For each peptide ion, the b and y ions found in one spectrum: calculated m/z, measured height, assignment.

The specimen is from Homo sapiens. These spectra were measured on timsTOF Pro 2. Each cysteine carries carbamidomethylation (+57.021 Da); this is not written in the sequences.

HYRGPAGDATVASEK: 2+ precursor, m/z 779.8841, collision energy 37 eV
434.2245	25	y_4
705.3777	100	y_7
854.3904	62	b_8
1125.5436	21	b_11
1196.5807	73	b_12
1412.6553	46	b_14

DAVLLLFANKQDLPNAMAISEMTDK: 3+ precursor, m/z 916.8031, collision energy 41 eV
262.1397	9	y_2
286.1397	50	b_3
363.1874	25	y_3
399.2238	44	b_4
494.2279	73	y_4
512.3079	41	b_5
543.3213	39	b_10(2+)
607.3506	16	b_11(2+)
623.2705	17	y_5
625.3920	31	b_6
654.3021	100	y_12(2+)
664.8641	47	b_12(2+)
710.3026	51	y_6
721.4061	40	b_13(2+)
772.4603	23	b_7
823.3866	17	y_7
862.4725	23	b_16(2+)
894.4237	31	y_8
896.4344	20	y_16(2+)
957.5404	7	b_9
988.9744	7	y_18(2+)
1025.4642	24	y_9
1062.5087	56	y_19(2+)
1096.5013	17	y_10
1119.0507	35	y_20(2+)
1175.5927	43	y_21(2+)
1210.5442	35	y_11
1232.1348	45	y_22(2+)
1307.5970	41	y_12
1328.7208	23	b_12
1420.6810	32	y_13
1441.8049	42	b_13

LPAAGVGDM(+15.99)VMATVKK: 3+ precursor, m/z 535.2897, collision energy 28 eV
275.2078	14	y_2
546.3610	100	y_5
548.2805	25	y_10(2+)
597.8147	92	y_11(2+)
626.3254	59	y_12(2+)
661.8440	12	y_13(2+)
677.4015	26	y_6
681.3566	22	b_8
923.5052	10	y_8

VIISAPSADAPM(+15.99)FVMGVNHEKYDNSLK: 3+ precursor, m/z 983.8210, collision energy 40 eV
213.1598	54	b_2
326.2438	10	b_3
413.2758	20	b_4
461.2718	41	y_4
484.3130	53	b_5
581.3657	22	b_6
624.3044	46	y_10(2+)
739.3621	19	y_6
867.4570	49	y_7
925.4989	21	b_10
996.4996	11	y_8
1012.9821	29	y_17(2+)
1048.5006	64	y_18(2+)
1106.0140	47	y_19(2+)
1141.5326	28	y_20(2+)
1185.0487	35	y_21(2+)
1233.5751	100	y_22(2+)
1269.0936	78	y_23(2+)
1312.6096	38	y_24(2+)
1369.1516	22	y_25(2+)